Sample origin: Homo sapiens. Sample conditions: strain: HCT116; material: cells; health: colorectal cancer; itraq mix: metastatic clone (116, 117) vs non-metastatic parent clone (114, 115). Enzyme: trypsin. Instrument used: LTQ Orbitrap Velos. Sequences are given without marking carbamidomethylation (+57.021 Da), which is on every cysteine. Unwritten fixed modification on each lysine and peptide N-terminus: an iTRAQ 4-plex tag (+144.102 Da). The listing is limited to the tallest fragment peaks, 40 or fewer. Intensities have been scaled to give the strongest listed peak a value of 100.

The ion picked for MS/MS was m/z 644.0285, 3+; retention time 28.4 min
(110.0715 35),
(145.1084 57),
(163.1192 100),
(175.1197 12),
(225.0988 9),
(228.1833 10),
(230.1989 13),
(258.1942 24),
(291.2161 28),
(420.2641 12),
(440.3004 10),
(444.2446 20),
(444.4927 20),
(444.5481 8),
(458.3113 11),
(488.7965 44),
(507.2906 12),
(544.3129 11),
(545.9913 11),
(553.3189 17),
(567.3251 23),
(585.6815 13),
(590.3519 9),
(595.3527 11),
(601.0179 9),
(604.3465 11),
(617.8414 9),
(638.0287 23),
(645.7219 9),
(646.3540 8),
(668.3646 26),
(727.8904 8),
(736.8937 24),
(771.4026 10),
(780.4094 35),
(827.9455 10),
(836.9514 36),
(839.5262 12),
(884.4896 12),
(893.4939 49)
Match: ILSHTEEHKKFE (0.99)
Mods: only the fixed ones; Formula: C79[13C]9H140N21[15N]3O24; Mass error: -2.5 ppm; Explained intensity: 57%; Cleavages seen: 9 of 11; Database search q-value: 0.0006; From protein: Very-long-chain (3R)-3-hydroxyacyl-CoA dehydratase 2 (HACD2, Q6Y1H2); Location: 243-254; Taxon: Homo sapiens
Fragment matches:
110.0715	imm H
145.1084	intact tag
225.0988	int. SH
230.1989	a1
258.1942	b1
420.2641	y4^2+
440.3004	b3-H2O
458.3113	b3
488.7965	y5^2+
544.3129	y6-H2O^2+
553.3189	y6^2+
567.3251	y3
617.8414	y7^2+
638.0287	prec-H2O^3+
668.3646	y8^2+
727.8904	y9-H2O^2+
736.8937	y9^2+
771.4026	y10-H2O^2+
780.4094	y10^2+
827.9455	y11-H2O^2+
836.9514	y11^2+
839.5262	y4